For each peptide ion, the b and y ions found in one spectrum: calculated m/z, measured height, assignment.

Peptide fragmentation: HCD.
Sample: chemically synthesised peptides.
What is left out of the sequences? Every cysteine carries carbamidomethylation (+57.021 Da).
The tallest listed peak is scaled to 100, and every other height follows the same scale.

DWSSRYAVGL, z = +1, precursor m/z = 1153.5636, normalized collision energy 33
288.192 1 y3
302.114 8 b2
389.146 4 b3
522.292 1 y5
632.279 16 b5
678.393 2 y6
765.425 4 y7
795.342 2 b6
852.457 4 y8
866.379 3 b7
965.448 5 b8
1022.469 5 b9
1038.537 100 y9

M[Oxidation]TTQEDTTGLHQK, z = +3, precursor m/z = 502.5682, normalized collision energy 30
147.113 14 y1
206.619 4 y3^2
249.090 38 b2
263.161 3 y4^2
275.171 24 y2
291.672 16 y5^2
342.195 27 y6^2
350.138 8 b3
392.719 29 y7^2
412.230 44 y3
450.233 18 y8^2
478.197 11 b4
514.754 27 y9^2
525.314 16 y4
578.783 26 y10^2
582.336 100 y5
607.239 11 b5
629.307 68 y11^2
679.831 16 y12^2
683.383 72 y6
722.266 14 b6
784.431 27 y7
823.314 4 b7
899.458 23 y8
1028.501 26 y9
1156.559 2 y10

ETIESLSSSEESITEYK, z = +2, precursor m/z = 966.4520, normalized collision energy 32
147.113 8 y1
231.098 31 b2
310.176 30 y2
344.182 14 b3
439.219 9 y3
473.224 7 b4
540.266 56 y4
560.256 8 b5
653.350 13 y5
673.340 3 b6
740.383 26 y6
851.407 3 y15^2
869.425 17 y7
998.468 14 y8
1085.500 34 y9
1172.532 46 y10
1259.564 100 y11
1372.648 27 y12
1459.680 45 y13
1588.722 22 y14

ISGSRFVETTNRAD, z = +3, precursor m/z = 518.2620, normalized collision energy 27
201.123 6 b2
475.226 2 y4
576.274 3 y5
648.321 2 y11^2
676.831 41 y12^2
677.321 32 y6
720.347 100 y13^2
806.364 3 y7
876.457 1 b8

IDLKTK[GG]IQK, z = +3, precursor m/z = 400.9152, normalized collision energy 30
147.113 33 y1
229.118 26 b2
275.171 21 y2
388.255 22 y3
430.272 61 y6^2
486.814 61 y7^2
544.327 100 y8^2
630.393 25 y4
731.441 89 y5
813.483 13 b6
859.536 42 y6

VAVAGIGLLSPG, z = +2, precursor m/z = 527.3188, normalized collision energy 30
171.113 9 b2
173.092 100 y2
260.124 22 y3
270.181 6 b3
341.218 5 b4
398.240 5 b5
511.324 5 b6
568.345 6 b7
681.429 8 b8
794.513 2 b9

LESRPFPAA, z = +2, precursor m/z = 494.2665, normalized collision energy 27
161.092 2 y2
243.134 20 b2
258.145 37 y3
292.164 1 b5^2
365.698 15 b6^2
405.213 4 y4
414.224 39 b7^2
449.743 20 b8^2
486.267 8 b4
502.266 2 y5
583.320 4 b5
658.367 2 y6
730.388 100 b6
745.399 63 y7
874.442 20 y8
898.478 11 b8